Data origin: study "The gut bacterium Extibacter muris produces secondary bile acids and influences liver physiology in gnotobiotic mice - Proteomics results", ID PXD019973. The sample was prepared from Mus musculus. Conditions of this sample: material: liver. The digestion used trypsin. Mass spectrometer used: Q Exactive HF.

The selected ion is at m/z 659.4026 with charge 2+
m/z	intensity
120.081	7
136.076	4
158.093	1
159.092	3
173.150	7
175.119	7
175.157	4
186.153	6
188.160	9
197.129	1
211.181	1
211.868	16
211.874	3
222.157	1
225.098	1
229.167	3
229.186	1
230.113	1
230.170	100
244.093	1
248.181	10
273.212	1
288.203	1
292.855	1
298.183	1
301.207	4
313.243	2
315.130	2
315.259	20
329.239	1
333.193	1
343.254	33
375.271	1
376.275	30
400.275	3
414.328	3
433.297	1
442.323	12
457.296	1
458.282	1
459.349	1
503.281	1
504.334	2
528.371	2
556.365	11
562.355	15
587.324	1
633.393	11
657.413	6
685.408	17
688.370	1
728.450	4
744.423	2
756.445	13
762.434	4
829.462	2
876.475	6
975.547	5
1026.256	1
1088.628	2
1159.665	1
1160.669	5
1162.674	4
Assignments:
376.275,y1 +K[TMT6plex]
562.355,y2 +W
633.393,y3 +A
762.434,y4 +E
876.475,y5 +N
975.547,y6 +V
343.254,b1 +[TMT6plex]-L
442.323,b2 +V
556.365,b3 +N
685.408,b4 +E
756.445,b5 +A
744.423,y4-H2O
315.259,a1
414.328,a2
528.371,a3
657.413,a4
728.450,a5
244.093,NE internal
315.130,NEA internal
159.092,W immonium
230.170,whole tag
Plausible peptides:
1. [TMT6plex]-LVNEAWK[TMT6plex] - 0.99
Modified residues: a TMT 6/10/11-plex tag on the N-terminus and a TMT 6/10/11-plex tag on K7 | Molecular formula: C56[13C]8H102N12[15N]2O15 | Calculated mass: 1316.7858 Da | Intensity explained: 70% | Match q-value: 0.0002 | Taxon: Mus musculus